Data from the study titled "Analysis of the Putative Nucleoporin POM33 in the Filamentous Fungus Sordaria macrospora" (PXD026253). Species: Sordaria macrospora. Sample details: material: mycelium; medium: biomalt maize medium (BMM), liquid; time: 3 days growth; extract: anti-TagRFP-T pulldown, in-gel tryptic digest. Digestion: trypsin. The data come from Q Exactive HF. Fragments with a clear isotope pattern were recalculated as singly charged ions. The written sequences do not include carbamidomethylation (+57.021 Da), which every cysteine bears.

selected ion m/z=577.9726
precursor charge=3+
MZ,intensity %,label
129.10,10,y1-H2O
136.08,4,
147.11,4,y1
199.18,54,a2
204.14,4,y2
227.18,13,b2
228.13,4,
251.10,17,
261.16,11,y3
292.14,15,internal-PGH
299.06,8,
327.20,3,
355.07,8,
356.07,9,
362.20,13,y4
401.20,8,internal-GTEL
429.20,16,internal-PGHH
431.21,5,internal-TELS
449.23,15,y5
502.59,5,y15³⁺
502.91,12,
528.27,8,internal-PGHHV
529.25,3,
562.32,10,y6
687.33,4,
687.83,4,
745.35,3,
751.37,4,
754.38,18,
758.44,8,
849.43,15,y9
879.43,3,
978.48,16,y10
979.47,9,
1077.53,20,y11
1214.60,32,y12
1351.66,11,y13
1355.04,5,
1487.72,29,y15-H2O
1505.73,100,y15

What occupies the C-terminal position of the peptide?
K, that is, lysine.

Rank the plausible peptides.
ILPGHHVEGTELSTGGK
Conf.: high, 99%